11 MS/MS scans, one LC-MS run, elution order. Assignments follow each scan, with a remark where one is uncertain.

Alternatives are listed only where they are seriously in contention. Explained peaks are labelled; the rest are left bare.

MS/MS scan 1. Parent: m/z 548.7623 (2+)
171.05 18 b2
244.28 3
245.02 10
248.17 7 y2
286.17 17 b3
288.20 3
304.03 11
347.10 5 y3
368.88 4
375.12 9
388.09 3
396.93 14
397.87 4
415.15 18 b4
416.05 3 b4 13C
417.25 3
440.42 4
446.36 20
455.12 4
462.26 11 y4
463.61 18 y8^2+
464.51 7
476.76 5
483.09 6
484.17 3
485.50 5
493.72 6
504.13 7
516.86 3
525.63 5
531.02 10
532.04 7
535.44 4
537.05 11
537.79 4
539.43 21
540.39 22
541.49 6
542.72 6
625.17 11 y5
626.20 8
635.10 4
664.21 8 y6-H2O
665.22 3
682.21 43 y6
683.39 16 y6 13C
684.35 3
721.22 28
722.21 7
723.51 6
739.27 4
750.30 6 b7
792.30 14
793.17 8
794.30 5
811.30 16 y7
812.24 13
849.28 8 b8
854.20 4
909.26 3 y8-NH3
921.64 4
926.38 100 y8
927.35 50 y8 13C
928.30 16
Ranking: {"AVDEGYDVTK": 0.99}
Mods: none
Error: +1.5 ppm
Share of listed intensity explained: 50%
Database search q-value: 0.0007

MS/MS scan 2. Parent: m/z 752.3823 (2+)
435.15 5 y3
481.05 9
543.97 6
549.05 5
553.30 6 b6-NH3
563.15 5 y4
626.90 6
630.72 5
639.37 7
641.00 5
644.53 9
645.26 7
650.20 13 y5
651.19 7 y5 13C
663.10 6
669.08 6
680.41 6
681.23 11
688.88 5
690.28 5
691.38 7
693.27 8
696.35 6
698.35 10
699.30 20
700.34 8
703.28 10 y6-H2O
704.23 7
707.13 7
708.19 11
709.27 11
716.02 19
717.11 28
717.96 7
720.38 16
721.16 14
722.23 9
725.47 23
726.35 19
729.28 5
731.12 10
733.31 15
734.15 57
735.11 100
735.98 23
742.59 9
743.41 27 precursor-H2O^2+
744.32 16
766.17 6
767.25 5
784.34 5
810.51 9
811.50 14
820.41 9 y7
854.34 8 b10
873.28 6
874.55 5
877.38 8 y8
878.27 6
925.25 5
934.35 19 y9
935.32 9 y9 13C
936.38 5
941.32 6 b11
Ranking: {"ANIASIGGVASQC[Carbamidomethyl]QK": 0.99}
Mods: carbamidomethylation on C13
Error: -0.7 ppm
Share of listed intensity explained: 18%
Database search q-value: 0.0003

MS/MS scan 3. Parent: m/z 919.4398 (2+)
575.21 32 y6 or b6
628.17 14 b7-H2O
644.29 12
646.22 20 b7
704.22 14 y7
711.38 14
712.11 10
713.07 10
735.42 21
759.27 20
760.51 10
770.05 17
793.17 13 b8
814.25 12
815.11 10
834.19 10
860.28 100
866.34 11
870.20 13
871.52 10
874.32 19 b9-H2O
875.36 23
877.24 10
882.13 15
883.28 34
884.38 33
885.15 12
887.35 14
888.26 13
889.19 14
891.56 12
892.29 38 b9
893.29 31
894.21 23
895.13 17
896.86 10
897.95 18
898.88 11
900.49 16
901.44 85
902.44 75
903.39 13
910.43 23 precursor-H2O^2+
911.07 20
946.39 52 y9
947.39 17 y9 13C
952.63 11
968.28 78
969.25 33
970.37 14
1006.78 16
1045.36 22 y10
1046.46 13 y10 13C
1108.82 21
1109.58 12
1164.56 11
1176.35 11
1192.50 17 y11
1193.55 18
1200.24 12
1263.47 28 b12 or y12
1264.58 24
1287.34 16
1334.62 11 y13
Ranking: {"TAEAMAAFVNQEGGTNVK": 0.90}
Mods: none
Error: -1.4 ppm
Share of listed intensity explained: 24%
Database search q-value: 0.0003

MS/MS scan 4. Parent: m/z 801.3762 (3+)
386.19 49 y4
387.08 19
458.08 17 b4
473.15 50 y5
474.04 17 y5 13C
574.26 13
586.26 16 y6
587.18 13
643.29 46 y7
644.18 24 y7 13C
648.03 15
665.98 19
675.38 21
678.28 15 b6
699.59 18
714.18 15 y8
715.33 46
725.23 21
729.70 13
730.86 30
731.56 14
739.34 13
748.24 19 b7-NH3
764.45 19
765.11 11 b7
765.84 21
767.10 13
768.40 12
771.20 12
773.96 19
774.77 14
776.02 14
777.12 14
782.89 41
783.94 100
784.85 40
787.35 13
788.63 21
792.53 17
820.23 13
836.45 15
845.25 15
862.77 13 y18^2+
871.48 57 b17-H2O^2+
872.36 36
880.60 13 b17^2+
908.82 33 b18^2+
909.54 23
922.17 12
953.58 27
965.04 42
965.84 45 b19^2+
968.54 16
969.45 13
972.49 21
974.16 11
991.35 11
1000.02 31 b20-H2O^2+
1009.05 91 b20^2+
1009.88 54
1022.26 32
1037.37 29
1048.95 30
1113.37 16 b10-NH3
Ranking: {"TENIGYSSDYGSLEATAGLSPGGR": 0.90}
Mods: none
Error: +1.4 ppm
Share of listed intensity explained: 36%
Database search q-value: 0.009

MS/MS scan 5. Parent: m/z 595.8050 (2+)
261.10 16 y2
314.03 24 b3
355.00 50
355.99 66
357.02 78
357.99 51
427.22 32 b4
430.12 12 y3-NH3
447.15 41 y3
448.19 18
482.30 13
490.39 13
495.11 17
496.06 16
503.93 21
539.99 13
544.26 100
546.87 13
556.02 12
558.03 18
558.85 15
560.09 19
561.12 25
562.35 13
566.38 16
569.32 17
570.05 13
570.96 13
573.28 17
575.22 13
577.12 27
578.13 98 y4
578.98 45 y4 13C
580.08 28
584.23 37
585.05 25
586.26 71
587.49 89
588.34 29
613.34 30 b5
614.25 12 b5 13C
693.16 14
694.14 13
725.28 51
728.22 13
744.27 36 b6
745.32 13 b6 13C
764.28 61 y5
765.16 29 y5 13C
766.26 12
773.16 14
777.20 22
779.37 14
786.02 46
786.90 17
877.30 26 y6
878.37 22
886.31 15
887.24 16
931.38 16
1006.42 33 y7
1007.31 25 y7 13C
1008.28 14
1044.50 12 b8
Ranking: {"AIELWMWNK": 0.99}
Mods: none
Error: +0.0 ppm
Share of listed intensity explained: 30%
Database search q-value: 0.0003

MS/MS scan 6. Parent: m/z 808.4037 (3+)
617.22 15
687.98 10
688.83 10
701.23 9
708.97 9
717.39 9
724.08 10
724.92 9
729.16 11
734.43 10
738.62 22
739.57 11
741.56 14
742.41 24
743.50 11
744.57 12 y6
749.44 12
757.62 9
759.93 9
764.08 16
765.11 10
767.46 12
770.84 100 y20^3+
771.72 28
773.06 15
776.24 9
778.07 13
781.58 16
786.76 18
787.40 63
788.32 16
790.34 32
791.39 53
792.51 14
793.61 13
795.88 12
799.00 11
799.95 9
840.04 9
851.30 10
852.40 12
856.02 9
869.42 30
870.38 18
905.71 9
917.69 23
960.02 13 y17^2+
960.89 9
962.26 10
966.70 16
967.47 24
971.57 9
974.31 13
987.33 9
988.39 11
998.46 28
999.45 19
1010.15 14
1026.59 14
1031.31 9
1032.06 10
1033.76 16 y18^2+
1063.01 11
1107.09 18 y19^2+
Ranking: {"LPM[Oxidation]FGC[Carbamidomethyl]TDASQVLNELQEVKK": 0.90}
Mods: oxidation on M3 and carbamidomethylation on C6
Error: +0.8 ppm
Share of listed intensity explained: 15%
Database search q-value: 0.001

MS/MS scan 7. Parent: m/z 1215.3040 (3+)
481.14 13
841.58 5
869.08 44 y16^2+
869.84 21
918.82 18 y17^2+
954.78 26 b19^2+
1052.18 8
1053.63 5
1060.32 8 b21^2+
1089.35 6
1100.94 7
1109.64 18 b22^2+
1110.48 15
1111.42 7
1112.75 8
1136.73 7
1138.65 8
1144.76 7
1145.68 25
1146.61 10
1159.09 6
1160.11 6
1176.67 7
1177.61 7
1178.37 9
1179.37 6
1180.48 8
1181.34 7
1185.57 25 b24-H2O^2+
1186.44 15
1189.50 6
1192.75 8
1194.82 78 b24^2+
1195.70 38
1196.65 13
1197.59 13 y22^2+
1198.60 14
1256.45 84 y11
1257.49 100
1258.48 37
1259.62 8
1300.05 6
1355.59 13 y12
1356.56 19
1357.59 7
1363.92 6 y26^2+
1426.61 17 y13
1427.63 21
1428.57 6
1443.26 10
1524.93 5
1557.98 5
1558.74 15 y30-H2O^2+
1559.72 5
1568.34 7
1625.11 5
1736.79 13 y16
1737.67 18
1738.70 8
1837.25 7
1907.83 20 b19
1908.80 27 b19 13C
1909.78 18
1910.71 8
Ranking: {"LIGIISYGTSGSTSDKLDVPNVAVPTYVAYASAWK": 0.60}

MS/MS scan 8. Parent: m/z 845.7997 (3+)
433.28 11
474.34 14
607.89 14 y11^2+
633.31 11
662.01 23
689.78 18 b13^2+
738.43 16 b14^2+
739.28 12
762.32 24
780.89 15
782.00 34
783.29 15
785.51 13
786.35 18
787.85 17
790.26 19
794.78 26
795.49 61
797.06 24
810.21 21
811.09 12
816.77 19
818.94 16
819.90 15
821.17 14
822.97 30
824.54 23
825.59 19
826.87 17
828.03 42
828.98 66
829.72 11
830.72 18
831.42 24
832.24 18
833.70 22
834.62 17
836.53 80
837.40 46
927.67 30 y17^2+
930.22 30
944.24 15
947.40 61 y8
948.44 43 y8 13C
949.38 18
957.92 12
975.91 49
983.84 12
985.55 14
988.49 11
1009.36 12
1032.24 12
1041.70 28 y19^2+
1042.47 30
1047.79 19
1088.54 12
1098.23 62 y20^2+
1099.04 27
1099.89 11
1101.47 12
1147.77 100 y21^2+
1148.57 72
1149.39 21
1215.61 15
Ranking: {"LQVLDLSSNHLTGPIPDFLSQIK": 0.90}
Mods: none
Error: +1.1 ppm
Share of listed intensity explained: 23%
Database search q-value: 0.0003

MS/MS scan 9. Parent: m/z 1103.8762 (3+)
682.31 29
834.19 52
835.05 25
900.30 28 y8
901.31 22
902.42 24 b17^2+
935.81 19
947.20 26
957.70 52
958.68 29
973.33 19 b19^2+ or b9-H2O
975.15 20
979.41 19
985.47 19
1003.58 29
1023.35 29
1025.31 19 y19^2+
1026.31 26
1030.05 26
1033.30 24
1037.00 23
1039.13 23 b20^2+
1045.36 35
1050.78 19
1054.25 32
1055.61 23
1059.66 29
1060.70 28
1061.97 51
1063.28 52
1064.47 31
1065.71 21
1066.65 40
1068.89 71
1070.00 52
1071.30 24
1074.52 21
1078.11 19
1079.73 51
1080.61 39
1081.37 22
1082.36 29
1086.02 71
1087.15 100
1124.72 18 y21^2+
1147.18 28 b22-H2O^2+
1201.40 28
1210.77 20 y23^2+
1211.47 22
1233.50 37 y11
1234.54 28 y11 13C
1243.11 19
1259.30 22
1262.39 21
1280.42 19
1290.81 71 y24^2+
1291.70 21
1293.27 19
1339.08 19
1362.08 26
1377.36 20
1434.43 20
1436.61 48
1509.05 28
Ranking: {"DKATSNIC[Carbamidomethyl]TAQALLANMAAMYAVYHGPEGLK": 0.90}
Mods: carbamidomethylation on C8
Error: +2.3 ppm
Share of listed intensity explained: 16%
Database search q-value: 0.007

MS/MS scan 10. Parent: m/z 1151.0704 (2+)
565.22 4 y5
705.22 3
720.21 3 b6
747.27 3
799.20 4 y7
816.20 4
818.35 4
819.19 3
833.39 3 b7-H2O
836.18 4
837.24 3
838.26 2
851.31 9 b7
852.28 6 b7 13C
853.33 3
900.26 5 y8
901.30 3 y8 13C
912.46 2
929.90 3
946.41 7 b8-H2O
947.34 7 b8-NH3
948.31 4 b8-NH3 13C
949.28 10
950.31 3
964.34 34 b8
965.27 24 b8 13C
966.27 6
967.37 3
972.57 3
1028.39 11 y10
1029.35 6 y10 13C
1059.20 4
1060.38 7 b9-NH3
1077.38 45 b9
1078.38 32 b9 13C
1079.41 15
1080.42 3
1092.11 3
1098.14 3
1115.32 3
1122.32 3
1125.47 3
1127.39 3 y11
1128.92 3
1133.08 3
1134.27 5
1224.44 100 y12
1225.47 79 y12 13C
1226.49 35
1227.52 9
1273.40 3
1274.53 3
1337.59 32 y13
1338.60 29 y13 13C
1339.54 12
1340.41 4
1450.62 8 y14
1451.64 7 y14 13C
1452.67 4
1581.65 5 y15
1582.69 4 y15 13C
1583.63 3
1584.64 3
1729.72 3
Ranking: {"LAMQEFMILPVGATSFSEAMK": 0.99}
Mods: none
Error: +0.3 ppm
Share of listed intensity explained: 72%
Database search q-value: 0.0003

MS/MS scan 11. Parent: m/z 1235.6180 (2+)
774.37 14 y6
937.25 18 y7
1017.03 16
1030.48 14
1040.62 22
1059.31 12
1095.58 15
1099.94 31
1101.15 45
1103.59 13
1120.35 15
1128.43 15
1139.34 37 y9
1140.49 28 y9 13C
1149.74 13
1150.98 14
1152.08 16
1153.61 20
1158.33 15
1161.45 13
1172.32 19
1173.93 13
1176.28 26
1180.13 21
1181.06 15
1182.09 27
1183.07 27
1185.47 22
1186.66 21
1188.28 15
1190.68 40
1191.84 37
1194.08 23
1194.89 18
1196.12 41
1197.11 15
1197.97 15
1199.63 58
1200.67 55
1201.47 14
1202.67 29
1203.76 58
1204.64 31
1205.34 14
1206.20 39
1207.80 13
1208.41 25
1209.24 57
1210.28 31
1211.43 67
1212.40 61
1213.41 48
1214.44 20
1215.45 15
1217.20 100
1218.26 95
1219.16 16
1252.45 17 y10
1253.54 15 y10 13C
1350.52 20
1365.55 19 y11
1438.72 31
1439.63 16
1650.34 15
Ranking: {"FNLSQNAGSWLLTTYLDEELR": 0.90}
Mods: none
Error: +1.6 ppm
Share of listed intensity explained: 8%
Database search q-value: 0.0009

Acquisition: The protease used was trypsin. MS2 fragmentation method: CID. Fragment m/z values are accurate only to about 0.5.